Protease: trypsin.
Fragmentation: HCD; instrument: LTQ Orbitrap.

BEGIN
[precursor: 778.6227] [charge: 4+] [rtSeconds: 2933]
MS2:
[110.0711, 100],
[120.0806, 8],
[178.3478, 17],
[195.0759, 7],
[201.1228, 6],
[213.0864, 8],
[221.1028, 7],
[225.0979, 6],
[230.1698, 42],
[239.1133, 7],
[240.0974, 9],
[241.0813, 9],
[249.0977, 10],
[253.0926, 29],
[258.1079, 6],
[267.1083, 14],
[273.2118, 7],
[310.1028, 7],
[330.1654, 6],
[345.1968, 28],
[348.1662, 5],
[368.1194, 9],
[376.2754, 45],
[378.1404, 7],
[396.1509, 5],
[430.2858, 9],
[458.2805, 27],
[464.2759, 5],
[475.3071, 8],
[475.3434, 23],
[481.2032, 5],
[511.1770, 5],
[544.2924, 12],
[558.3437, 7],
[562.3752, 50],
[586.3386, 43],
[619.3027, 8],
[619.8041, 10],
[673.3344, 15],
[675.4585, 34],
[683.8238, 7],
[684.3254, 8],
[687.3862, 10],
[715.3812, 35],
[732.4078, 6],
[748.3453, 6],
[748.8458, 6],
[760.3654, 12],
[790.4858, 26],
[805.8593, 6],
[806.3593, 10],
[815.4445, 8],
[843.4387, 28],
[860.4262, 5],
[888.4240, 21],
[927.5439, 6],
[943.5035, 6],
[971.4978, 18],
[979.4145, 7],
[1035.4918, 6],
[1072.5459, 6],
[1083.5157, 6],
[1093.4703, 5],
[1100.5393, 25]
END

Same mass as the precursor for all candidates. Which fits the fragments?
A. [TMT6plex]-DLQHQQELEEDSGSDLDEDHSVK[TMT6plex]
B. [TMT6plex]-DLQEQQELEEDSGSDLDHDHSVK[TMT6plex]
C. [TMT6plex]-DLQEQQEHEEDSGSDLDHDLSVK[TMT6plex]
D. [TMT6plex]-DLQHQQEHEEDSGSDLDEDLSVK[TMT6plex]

It's C: [TMT6plex]-DLQEQQEHEEDSGSDLDHDLSVK[TMT6plex]. Matching the b and y ions to the spectrum gives 7 for A, 10 for B, 18 for C and 8 for D.

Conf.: firm
Peak annotations:
110.07: H immonium
201.12: internal LS
225.10: internal DH-CO
230.17: cleaved tag
239.11: internal EH-CO
240.10: internal QE-H2O
249.10: internal EH-H2O
253.09: internal DH
258.11: internal QE
267.11: internal EH
345.20: b1
368.12: internal DHD
376.28: y1
378.14: internal EHE-H2O
396.15: internal EHE
430.29: a2
458.28: b2
464.28: y6++
475.34: y2
481.20: internal DLDH
511.18: internal HEED
558.34: a3
562.38: y3
586.34: b3
619.30: b8++
619.80: b8++ 13C
675.46: y4
683.82: b9++
684.33: b9++ 13C
687.39: a4
715.38: b4
748.35: b10++
748.85: b10++ 13C
790.49: y5
805.86: b11++
806.36: b11++ 13C
815.44: a5
843.44: b5
927.54: y6
943.50: a6
971.50: b6
1072.55: a7
1083.52: b7-NH3
1100.54: b7